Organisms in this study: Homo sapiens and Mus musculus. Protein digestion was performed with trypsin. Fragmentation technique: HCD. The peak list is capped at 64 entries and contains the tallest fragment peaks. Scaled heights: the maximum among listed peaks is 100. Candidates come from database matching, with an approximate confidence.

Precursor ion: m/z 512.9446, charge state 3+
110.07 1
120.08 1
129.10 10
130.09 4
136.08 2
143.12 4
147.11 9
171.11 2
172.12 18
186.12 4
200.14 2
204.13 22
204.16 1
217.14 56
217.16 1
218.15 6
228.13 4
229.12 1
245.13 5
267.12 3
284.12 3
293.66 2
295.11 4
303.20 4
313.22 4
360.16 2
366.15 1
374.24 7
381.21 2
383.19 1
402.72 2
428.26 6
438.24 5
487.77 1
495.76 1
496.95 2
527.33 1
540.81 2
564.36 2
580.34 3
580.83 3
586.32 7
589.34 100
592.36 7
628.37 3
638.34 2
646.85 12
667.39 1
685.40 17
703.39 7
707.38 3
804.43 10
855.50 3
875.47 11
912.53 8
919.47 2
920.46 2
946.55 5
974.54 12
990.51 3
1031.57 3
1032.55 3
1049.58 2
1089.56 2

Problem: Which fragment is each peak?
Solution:
* 147.11 = y1 +K
* 204.13 = y2 +G
* 303.20 = y3 +V
* 374.24 = y4 +A
* 586.32 = y6 +PD
* 293.66 = y6 2+
* 540.81 = y11 2+
* 589.34 = y12 2+ +P
* 646.85 = y13 2+ +D
* 703.39 = y14 2+ +I
* 245.13 = b2 +MI
* 360.16 = b3 +D
* 129.10 = y1-H2O
* 130.09 = y1-NH3
* 186.12 = y2-H2O
* 580.34 = y12-H2O 2+
* 580.83 = y12-NH3 2+
* 638.34 = y13-NH3 2+
* 217.14 = a2
* 143.12 = AV-CO internal
* 171.11 = AV internal
* 228.13 = AVG internal
* 229.12 = ID internal
* 284.12 = PDA internal
* 383.19 = AVPD internal
* 592.36 = PPRAAV internal

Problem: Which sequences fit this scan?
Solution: MIDPPRAAVPDAVGK - very strong

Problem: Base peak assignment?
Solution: The peak at m/z 589.34 is the ion y12 2+, which here means the last 12 residues (PPRAAVPDAVGK), charge 2+.